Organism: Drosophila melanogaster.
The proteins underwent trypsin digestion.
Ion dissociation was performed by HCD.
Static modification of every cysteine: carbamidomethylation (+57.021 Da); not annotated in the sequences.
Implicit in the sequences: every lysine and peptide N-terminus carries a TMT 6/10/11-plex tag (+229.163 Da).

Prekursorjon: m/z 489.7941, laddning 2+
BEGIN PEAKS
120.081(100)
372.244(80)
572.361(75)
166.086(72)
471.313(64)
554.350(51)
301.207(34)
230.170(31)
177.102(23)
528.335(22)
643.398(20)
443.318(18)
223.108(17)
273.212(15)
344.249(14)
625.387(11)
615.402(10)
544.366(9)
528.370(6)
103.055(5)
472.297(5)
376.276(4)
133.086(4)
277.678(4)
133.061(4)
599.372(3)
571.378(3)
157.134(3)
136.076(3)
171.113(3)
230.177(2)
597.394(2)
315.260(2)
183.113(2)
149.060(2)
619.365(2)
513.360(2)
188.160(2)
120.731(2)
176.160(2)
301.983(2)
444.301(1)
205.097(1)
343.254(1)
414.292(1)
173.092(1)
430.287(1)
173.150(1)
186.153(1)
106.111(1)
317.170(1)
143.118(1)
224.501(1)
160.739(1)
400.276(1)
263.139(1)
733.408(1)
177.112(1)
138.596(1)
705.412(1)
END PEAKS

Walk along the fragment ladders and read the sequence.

Converting the precursor at m/z 489.7941 (2+) to neutral mass gives 977.574 Da.

From the N-terminus, the b series, with one proton (1.007) as its origin:
b1 301.207: +300.200 = A with the terminal +229.16
b2 372.244: +71.037 = A
b3 471.313: +99.069 = V
b4 572.361: +101.048 = T
b5 643.398: +71.037 = A
Delta (MH+ - H2O - last b): 317.17 = unidentified residues

Putting the steps together: AAVTA<317.17>. This is not a full sequence.

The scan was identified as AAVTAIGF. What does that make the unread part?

317.17 Da is IGF, whose residues add up to 317.174.
The peptide's calculated mass is 977.575 Da.

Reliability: almost certain, 99%
Fragment annotation: 120.081 (immonium F), 372.244 (b2+), 572.361 (b4+), 166.086 (y1+), 471.313 (b3+), 554.350 (b4-H2O+), 301.207 (b1+), 230.170 (intact tag), 643.398 (b5+), 443.318 (a3+), 223.108 (y2+), 273.212 (a1+), 344.249 (a2+), 625.387 (b5-H2O+), 615.402 (a5+), 544.366 (a4+), 171.113 (int AV), 205.097 (y2-H2O+), 173.092 (int TA), 143.118 (int AV-CO)